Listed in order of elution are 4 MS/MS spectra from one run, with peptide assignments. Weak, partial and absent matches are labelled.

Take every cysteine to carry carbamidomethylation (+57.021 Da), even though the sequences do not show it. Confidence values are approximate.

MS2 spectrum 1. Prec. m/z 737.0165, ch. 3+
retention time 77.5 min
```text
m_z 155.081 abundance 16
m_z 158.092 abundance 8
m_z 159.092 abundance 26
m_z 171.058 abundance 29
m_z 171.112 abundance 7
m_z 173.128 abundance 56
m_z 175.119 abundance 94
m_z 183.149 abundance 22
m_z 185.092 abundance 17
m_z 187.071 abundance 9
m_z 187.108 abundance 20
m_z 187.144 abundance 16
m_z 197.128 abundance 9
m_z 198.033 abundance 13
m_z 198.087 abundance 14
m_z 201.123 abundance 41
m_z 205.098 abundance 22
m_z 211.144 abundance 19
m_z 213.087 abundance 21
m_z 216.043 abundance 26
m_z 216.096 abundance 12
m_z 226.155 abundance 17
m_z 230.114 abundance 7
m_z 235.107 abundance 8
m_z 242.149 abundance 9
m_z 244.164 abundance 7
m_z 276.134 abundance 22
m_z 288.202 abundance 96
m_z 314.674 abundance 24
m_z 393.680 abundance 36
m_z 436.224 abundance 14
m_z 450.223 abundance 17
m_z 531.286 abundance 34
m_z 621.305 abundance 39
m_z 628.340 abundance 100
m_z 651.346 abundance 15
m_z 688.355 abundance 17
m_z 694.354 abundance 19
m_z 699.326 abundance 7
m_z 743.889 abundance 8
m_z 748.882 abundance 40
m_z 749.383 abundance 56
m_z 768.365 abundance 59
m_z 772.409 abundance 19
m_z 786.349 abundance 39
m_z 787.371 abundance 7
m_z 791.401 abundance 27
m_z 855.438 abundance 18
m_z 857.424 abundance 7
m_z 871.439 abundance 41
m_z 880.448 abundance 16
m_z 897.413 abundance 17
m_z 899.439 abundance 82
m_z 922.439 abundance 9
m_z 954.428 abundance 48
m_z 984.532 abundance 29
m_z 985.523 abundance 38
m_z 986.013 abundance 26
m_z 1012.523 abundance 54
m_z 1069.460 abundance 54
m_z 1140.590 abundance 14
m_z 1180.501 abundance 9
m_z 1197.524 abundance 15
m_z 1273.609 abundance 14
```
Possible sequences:
- (carb)-MSMGNNLYDQIMFYVAIR - 0.55
Peak assignments:
```text
m_z 155.081 abundance 16 assignment unknown
m_z 158.092 abundance 8 assignment y1-NH3
m_z 159.092 abundance 26 assignment unknown
m_z 171.058 abundance 29 assignment unknown
m_z 171.112 abundance 7 assignment unknown
m_z 173.128 abundance 56 assignment unknown
m_z 175.119 abundance 94 assignment y1
m_z 183.149 abundance 22 assignment unknown
m_z 185.092 abundance 17 assignment unknown
m_z 187.071 abundance 9 assignment unknown
m_z 187.108 abundance 20 assignment unknown
m_z 187.144 abundance 16 assignment unknown
m_z 197.128 abundance 9 assignment unknown
m_z 198.033 abundance 13 assignment unknown
m_z 198.087 abundance 14 assignment unknown
m_z 201.123 abundance 41 assignment unknown
m_z 205.098 abundance 22 assignment unknown
m_z 211.144 abundance 19 assignment unknown
m_z 213.087 abundance 21 assignment unknown
m_z 216.043 abundance 26 assignment unknown
m_z 216.096 abundance 12 assignment unknown
m_z 226.155 abundance 17 assignment unknown
m_z 230.114 abundance 7 assignment unknown
m_z 235.107 abundance 8 assignment unknown
m_z 242.149 abundance 9 assignment unknown
m_z 244.164 abundance 7 assignment unknown
m_z 276.134 abundance 22 assignment unknown
m_z 288.202 abundance 96 assignment y2
m_z 314.674 abundance 24 assignment unknown
m_z 393.680 abundance 36 assignment unknown
m_z 436.224 abundance 14 assignment unknown
m_z 450.223 abundance 17 assignment unknown
m_z 531.286 abundance 34 assignment unknown
m_z 621.305 abundance 39 assignment unknown
m_z 628.340 abundance 100 assignment y10 2+
m_z 651.346 abundance 15 assignment unknown
m_z 688.355 abundance 17 assignment unknown
m_z 694.354 abundance 19 assignment unknown
m_z 699.326 abundance 7 assignment unknown
m_z 743.889 abundance 8 assignment unknown
m_z 748.882 abundance 40 assignment unknown
m_z 749.383 abundance 56 assignment unknown
m_z 768.365 abundance 59 assignment unknown
m_z 772.409 abundance 19 assignment unknown
m_z 786.349 abundance 39 assignment unknown
m_z 787.371 abundance 7 assignment unknown
m_z 791.401 abundance 27 assignment unknown
m_z 855.438 abundance 18 assignment unknown
m_z 857.424 abundance 7 assignment unknown
m_z 871.439 abundance 41 assignment y14-H2O 2+
m_z 880.448 abundance 16 assignment y14 2+
m_z 897.413 abundance 17 assignment unknown
m_z 899.439 abundance 82 assignment unknown
m_z 922.439 abundance 9 assignment unknown
m_z 954.428 abundance 48 assignment unknown
m_z 984.532 abundance 29 assignment unknown
m_z 985.523 abundance 38 assignment unknown
m_z 986.013 abundance 26 assignment unknown
m_z 1012.523 abundance 54 assignment unknown
m_z 1069.460 abundance 54 assignment unknown
m_z 1140.590 abundance 14 assignment unknown
m_z 1180.501 abundance 9 assignment unknown
m_z 1197.524 abundance 15 assignment unknown
m_z 1273.609 abundance 14 assignment unknown
```

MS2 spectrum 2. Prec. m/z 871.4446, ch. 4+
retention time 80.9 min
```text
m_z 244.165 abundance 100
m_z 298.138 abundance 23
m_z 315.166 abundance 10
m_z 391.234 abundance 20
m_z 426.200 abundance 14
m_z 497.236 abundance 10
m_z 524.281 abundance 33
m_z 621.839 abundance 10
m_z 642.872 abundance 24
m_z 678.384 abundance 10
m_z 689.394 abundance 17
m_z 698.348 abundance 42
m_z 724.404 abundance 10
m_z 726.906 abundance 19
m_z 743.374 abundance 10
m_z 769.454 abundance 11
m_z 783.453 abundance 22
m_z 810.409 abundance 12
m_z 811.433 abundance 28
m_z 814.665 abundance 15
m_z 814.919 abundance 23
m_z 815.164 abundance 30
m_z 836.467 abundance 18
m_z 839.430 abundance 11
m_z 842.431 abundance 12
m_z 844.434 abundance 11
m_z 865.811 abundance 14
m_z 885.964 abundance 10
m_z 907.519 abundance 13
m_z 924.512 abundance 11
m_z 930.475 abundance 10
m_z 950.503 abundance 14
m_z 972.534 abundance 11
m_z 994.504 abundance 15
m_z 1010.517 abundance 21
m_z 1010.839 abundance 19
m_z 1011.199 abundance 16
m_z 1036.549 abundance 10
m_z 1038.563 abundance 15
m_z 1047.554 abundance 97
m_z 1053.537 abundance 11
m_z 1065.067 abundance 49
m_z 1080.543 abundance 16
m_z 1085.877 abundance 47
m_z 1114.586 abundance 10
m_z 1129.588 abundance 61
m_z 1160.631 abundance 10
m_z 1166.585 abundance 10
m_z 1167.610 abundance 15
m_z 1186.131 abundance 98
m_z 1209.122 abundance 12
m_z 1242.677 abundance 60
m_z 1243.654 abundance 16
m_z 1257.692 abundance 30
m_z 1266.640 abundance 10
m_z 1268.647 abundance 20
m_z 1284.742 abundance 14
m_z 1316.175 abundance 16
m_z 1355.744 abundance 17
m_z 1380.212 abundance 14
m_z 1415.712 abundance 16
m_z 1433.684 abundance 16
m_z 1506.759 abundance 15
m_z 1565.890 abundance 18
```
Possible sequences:
- VQPEAQAKVDVFREDLCTKTENLLGSYFPK - 0.99
Peak assignments:
```text
m_z 244.165 abundance 100 assignment y2
m_z 298.138 abundance 23 assignment int PEA
m_z 315.166 abundance 10 assignment unknown
m_z 391.234 abundance 20 assignment y3
m_z 426.200 abundance 14 assignment int QPEA
m_z 497.236 abundance 10 assignment int PEAQA
m_z 524.281 abundance 33 assignment unknown
m_z 621.839 abundance 10 assignment unknown
m_z 642.872 abundance 24 assignment unknown
m_z 678.384 abundance 10 assignment unknown
m_z 689.394 abundance 17 assignment unknown
m_z 698.348 abundance 42 assignment y6
m_z 724.404 abundance 10 assignment unknown
m_z 726.906 abundance 19 assignment unknown
m_z 743.374 abundance 10 assignment unknown
m_z 769.454 abundance 11 assignment unknown
m_z 783.453 abundance 22 assignment unknown
m_z 810.409 abundance 12 assignment unknown
m_z 811.433 abundance 28 assignment y7
m_z 814.665 abundance 15 assignment y28 4+
m_z 814.919 abundance 23 assignment y28 4+ M+1
m_z 815.164 abundance 30 assignment y28 4+ M+2
m_z 836.467 abundance 18 assignment unknown
m_z 839.430 abundance 11 assignment unknown
m_z 842.431 abundance 12 assignment unknown
m_z 844.434 abundance 11 assignment unknown
m_z 865.811 abundance 14 assignment unknown
m_z 885.964 abundance 10 assignment y15 2+
m_z 907.519 abundance 13 assignment unknown
m_z 924.512 abundance 11 assignment y8
m_z 930.475 abundance 10 assignment unknown
m_z 950.503 abundance 14 assignment unknown
m_z 972.534 abundance 11 assignment unknown
m_z 994.504 abundance 15 assignment unknown
m_z 1010.517 abundance 21 assignment y26 3+
m_z 1010.839 abundance 19 assignment unknown
m_z 1011.199 abundance 16 assignment unknown
m_z 1036.549 abundance 10 assignment unknown
m_z 1038.563 abundance 15 assignment y9
m_z 1047.554 abundance 97 assignment unknown
m_z 1053.537 abundance 11 assignment y27 3+
m_z 1065.067 abundance 49 assignment unknown
m_z 1080.543 abundance 16 assignment b28 3+
m_z 1085.877 abundance 47 assignment y28 3+
m_z 1114.586 abundance 10 assignment unknown
m_z 1129.588 abundance 61 assignment unknown
m_z 1160.631 abundance 10 assignment unknown
m_z 1166.585 abundance 10 assignment unknown
m_z 1167.610 abundance 15 assignment y10
m_z 1186.131 abundance 98 assignment unknown
m_z 1209.122 abundance 12 assignment y20 2+
m_z 1242.677 abundance 60 assignment unknown
m_z 1243.654 abundance 16 assignment unknown
m_z 1257.692 abundance 30 assignment unknown
m_z 1266.640 abundance 10 assignment y21 2+
m_z 1268.647 abundance 20 assignment y11
m_z 1284.742 abundance 14 assignment unknown
m_z 1316.175 abundance 16 assignment y22 2+
m_z 1355.744 abundance 17 assignment unknown
m_z 1380.212 abundance 14 assignment y23 2+
m_z 1415.712 abundance 16 assignment y24 2+
m_z 1433.684 abundance 16 assignment unknown
m_z 1506.759 abundance 15 assignment y26-NH3 2+
m_z 1565.890 abundance 18 assignment unknown
```

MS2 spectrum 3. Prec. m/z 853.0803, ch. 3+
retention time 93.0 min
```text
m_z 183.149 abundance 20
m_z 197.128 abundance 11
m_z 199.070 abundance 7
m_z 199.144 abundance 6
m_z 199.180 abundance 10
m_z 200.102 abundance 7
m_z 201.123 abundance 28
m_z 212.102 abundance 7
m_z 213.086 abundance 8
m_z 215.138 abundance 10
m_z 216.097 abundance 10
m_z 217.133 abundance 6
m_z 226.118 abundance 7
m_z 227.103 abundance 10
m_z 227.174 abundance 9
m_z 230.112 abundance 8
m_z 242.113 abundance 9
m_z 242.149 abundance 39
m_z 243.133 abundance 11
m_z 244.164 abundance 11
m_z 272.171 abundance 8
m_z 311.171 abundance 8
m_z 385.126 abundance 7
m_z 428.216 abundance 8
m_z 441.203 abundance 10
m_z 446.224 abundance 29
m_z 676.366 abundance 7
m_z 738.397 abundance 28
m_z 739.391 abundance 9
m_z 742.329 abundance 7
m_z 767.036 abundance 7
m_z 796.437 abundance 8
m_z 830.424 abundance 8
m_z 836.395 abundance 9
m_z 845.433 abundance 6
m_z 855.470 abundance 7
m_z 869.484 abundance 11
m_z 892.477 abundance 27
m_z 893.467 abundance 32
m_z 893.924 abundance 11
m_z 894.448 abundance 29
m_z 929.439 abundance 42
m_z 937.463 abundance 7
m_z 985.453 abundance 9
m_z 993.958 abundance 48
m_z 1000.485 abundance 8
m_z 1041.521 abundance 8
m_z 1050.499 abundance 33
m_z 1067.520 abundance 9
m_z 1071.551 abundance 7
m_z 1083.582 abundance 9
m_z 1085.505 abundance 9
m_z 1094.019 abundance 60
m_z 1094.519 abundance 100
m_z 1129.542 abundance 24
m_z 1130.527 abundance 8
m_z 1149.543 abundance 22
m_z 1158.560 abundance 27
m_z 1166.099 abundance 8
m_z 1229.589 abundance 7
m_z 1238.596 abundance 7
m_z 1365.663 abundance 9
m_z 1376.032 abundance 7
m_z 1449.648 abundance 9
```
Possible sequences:
- AGLQ(deam)SLEASGRLEDEFDMFALTR - 0.80
- AGLQSLEASGRLEDEFDMFALTR isolated at M+1 - 0.10
A deamidated peptide is hard to tell from a heavier isotope of the unmodified one.
Peak assignments (best match):
```text
m_z 183.149 abundance 20 assignment unknown
m_z 197.128 abundance 11 assignment unknown
m_z 199.070 abundance 7 assignment unknown
m_z 199.144 abundance 6 assignment unknown
m_z 199.180 abundance 10 assignment unknown
m_z 200.102 abundance 7 assignment unknown
m_z 201.123 abundance 28 assignment unknown
m_z 212.102 abundance 7 assignment unknown
m_z 213.086 abundance 8 assignment unknown
m_z 215.138 abundance 10 assignment unknown
m_z 216.097 abundance 10 assignment int ASG
m_z 217.133 abundance 6 assignment unknown
m_z 226.118 abundance 7 assignment unknown
m_z 227.103 abundance 10 assignment unknown
m_z 227.174 abundance 9 assignment unknown
m_z 230.112 abundance 8 assignment unknown
m_z 242.113 abundance 9 assignment unknown
m_z 242.149 abundance 39 assignment b3
m_z 243.133 abundance 11 assignment unknown
m_z 244.164 abundance 11 assignment unknown
m_z 272.171 abundance 8 assignment unknown
m_z 311.171 abundance 8 assignment unknown
m_z 385.126 abundance 7 assignment unknown
m_z 428.216 abundance 8 assignment unknown
m_z 441.203 abundance 10 assignment b5-NH3
m_z 446.224 abundance 29 assignment unknown
m_z 676.366 abundance 7 assignment unknown
m_z 738.397 abundance 28 assignment y6
m_z 739.391 abundance 9 assignment unknown
m_z 742.329 abundance 7 assignment unknown
m_z 767.036 abundance 7 assignment unknown
m_z 796.437 abundance 8 assignment unknown
m_z 830.424 abundance 8 assignment unknown
m_z 836.395 abundance 9 assignment y7-NH3
m_z 845.433 abundance 6 assignment unknown
m_z 855.470 abundance 7 assignment unknown
m_z 869.484 abundance 11 assignment unknown
m_z 892.477 abundance 27 assignment unknown
m_z 893.467 abundance 32 assignment unknown
m_z 893.924 abundance 11 assignment y15 2+
m_z 894.448 abundance 29 assignment unknown
m_z 929.439 abundance 42 assignment y16 2+
m_z 937.463 abundance 7 assignment unknown
m_z 985.453 abundance 9 assignment y17-NH3 2+
m_z 993.958 abundance 48 assignment y17 2+
m_z 1000.485 abundance 8 assignment y8
m_z 1041.521 abundance 8 assignment y18-H2O 2+
m_z 1050.499 abundance 33 assignment y18 2+
m_z 1067.520 abundance 9 assignment unknown
m_z 1071.551 abundance 7 assignment b11
m_z 1083.582 abundance 9 assignment unknown
m_z 1085.505 abundance 9 assignment y19-NH3 2+
m_z 1094.019 abundance 60 assignment y19 2+
m_z 1094.519 abundance 100 assignment y19 2+ M+1
m_z 1129.542 abundance 24 assignment y9
m_z 1130.527 abundance 8 assignment unknown
m_z 1149.543 abundance 22 assignment y20-H2O 2+
m_z 1158.560 abundance 27 assignment y20 2+
m_z 1166.099 abundance 8 assignment unknown
m_z 1229.589 abundance 7 assignment unknown
m_z 1238.596 abundance 7 assignment unknown
m_z 1365.663 abundance 9 assignment unknown
m_z 1376.032 abundance 7 assignment unknown
m_z 1449.648 abundance 9 assignment unknown
```

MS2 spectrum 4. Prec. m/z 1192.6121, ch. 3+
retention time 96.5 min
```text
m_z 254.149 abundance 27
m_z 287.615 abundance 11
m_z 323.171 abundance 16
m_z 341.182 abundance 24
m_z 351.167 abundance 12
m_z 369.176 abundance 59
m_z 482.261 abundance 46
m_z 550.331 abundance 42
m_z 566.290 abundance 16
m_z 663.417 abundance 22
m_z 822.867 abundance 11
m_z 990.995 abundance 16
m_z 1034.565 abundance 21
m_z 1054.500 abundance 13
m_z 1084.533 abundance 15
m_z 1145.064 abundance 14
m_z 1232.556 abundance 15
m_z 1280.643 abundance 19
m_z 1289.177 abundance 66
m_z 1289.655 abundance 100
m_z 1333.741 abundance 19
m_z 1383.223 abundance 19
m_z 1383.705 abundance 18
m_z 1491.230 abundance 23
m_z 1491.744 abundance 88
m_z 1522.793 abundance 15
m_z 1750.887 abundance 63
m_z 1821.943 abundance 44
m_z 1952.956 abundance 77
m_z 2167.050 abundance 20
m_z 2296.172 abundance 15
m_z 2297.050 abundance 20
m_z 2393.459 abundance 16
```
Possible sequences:
- IDGPVISESTPIAETIMASSNESLVVNRVTGNFK - 0.90
Peak assignments:
```text
m_z 254.149 abundance 27 assignment int GPV
m_z 287.615 abundance 11 assignment unknown
m_z 323.171 abundance 16 assignment unknown
m_z 341.182 abundance 24 assignment unknown
m_z 351.167 abundance 12 assignment unknown
m_z 369.176 abundance 59 assignment int DGPV
m_z 482.261 abundance 46 assignment b5
m_z 550.331 abundance 42 assignment unknown
m_z 566.290 abundance 16 assignment y5
m_z 663.417 abundance 22 assignment unknown
m_z 822.867 abundance 11 assignment unknown
m_z 990.995 abundance 16 assignment unknown
m_z 1034.565 abundance 21 assignment y9
m_z 1054.500 abundance 13 assignment unknown
m_z 1084.533 abundance 15 assignment unknown
m_z 1145.064 abundance 14 assignment unknown
m_z 1232.556 abundance 15 assignment unknown
m_z 1280.643 abundance 19 assignment y24-NH3 2+
m_z 1289.177 abundance 66 assignment y24 2+
m_z 1289.655 abundance 100 assignment unknown
m_z 1333.741 abundance 19 assignment y12
m_z 1383.223 abundance 19 assignment y26 2+
m_z 1383.705 abundance 18 assignment unknown
m_z 1491.230 abundance 23 assignment y28 2+
m_z 1491.744 abundance 88 assignment unknown
m_z 1522.793 abundance 15 assignment unknown
m_z 1750.887 abundance 63 assignment y16
m_z 1821.943 abundance 44 assignment y17
m_z 1952.956 abundance 77 assignment y18
m_z 2167.050 abundance 20 assignment unknown
m_z 2296.172 abundance 15 assignment y21
m_z 2297.050 abundance 20 assignment unknown
m_z 2393.459 abundance 16 assignment unknown
```

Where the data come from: Sample species: Homo sapiens. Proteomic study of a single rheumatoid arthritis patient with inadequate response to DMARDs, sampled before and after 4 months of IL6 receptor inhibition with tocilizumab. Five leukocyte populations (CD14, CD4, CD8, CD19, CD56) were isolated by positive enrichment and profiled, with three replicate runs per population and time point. Experimental condition: clinical group: rheumatoid arthritis; material: CD14+ monocytes; method: LC-MS/MS Q Exactive. Peptides were generated by digestion with trypsin. Fragmentation by HCD.